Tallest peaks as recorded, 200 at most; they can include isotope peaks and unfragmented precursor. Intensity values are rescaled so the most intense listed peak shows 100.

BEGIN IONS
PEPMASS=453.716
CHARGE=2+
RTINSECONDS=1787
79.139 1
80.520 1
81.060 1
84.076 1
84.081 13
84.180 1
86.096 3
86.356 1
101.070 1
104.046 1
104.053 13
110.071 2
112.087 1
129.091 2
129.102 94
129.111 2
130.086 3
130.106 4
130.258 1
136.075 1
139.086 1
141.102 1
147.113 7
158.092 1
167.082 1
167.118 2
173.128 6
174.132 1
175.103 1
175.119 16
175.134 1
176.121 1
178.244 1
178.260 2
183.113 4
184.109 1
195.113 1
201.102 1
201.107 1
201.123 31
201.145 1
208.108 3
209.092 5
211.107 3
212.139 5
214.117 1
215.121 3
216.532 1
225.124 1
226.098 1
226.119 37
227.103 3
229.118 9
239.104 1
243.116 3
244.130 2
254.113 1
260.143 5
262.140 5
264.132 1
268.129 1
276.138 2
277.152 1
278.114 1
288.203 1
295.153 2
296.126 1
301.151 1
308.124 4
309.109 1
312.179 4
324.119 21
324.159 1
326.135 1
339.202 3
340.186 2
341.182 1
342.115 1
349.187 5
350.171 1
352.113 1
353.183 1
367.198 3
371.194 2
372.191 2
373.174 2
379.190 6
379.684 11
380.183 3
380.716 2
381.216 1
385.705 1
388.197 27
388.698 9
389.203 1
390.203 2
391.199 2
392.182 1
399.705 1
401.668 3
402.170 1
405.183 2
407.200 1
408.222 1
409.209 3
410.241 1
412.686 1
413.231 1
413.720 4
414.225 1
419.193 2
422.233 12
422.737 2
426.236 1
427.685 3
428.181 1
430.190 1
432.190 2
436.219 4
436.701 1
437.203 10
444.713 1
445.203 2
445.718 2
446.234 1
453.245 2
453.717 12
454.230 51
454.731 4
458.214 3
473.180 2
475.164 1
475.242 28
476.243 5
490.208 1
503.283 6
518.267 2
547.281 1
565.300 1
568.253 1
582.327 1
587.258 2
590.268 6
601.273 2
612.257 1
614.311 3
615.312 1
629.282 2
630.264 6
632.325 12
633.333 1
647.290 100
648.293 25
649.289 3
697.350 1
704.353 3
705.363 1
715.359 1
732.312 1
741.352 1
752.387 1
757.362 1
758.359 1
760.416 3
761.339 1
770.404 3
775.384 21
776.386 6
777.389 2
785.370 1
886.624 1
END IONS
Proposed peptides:
#1 MKGDYHR (99%)
Mods: none | Molecular formula: C38H59N13O11S | Calculated monoisotopic mass: 905.4178 Da | Measured neutral mass: 905.417 Da
Assigned peaks: 175.119 y1, 312.179 y2, 475.242 y3, 590.268 y4, 647.290 y5, 775.384 y6, 388.197 y6²⁺, 260.143 b2, 432.190 b4, 732.312 b6, 158.092 y1-NH3, 295.153 y2-NH3, 458.214 y3-NH3, 629.282 y5-H2O, 630.264 y5-NH3, 758.359 y6-NH3, 379.190 y6-H2O²⁺, 379.684 y6-NH3²⁺, 243.116 b2-NH3, 444.713 parent-H2O²⁺, 445.203 parent-NH3²⁺, 453.717 parent²⁺, 301.151 internal KGD, 473.180 internal GDYH, 84.081 immonium K-NH3, 104.053 immonium M, 110.071 immonium H, 112.087 immonium R-NH3, 136.075 immonium Y, 176.121 y1+i, 380.183 y6-NH3²⁺+i, 388.698 y6²⁺+i, 389.203 y6²⁺+2i, 476.243 y3+i, 648.293 y5+i, 776.386 y6+i, 777.389 y6+2i

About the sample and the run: Recorded for this sample: organism: Saccharomyces cerevisiae. Enzyme: trypsin. Tandem mass spectra were obtained by HCD.